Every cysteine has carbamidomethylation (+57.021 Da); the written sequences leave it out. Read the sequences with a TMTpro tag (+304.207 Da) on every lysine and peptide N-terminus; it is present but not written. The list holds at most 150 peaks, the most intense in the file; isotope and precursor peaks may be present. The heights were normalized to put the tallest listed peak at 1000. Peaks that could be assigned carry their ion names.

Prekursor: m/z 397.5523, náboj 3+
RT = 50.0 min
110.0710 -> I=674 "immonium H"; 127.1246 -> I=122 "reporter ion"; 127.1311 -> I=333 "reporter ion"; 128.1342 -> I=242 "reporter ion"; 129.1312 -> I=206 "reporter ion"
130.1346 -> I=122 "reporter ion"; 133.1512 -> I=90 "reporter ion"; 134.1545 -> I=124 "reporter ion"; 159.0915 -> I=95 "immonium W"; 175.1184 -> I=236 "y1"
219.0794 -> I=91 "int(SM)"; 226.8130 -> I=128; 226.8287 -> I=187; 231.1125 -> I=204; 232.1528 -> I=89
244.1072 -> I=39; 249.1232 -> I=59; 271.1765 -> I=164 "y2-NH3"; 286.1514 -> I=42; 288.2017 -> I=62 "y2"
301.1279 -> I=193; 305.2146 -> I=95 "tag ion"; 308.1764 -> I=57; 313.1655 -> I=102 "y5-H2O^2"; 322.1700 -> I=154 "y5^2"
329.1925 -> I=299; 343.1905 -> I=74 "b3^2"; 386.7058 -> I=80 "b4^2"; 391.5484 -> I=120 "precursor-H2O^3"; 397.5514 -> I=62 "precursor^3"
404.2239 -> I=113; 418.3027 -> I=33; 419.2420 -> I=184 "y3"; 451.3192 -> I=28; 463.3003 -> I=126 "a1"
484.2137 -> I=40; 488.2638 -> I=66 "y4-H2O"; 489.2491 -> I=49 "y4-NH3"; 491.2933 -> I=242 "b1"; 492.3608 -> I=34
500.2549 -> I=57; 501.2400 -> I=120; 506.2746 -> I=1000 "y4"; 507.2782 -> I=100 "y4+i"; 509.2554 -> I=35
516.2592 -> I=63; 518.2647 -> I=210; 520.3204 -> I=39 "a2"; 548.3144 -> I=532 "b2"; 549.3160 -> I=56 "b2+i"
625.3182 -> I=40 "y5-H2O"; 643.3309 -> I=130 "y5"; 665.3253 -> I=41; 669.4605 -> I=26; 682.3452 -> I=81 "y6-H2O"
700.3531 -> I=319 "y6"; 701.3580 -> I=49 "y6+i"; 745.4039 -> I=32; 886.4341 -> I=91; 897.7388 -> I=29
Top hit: WGHSMLR
ID confidence: 99%
Molecular formula: C47[13C]7H84N14[15N]2O12S
Calculated monoisotopic mass: 1189.6351 Da
Matched intensity: 74%
Backbone bonds with an ion: 6 of 6
Taxon: Bdellovibrio bacteriovorus

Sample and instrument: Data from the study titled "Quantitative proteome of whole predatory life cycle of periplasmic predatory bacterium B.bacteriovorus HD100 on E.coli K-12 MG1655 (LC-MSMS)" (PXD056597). The specimen is from Bdellovibrio bacteriovorus HD100. Recorded for this sample: strain: HD100 and K-12 MG1655; material: cell pellet; genotype: wild type; medium: Ca/HEPES buffer. Protein digestion was performed with trypsin. Instrument | Orbitrap Fusion Lumos.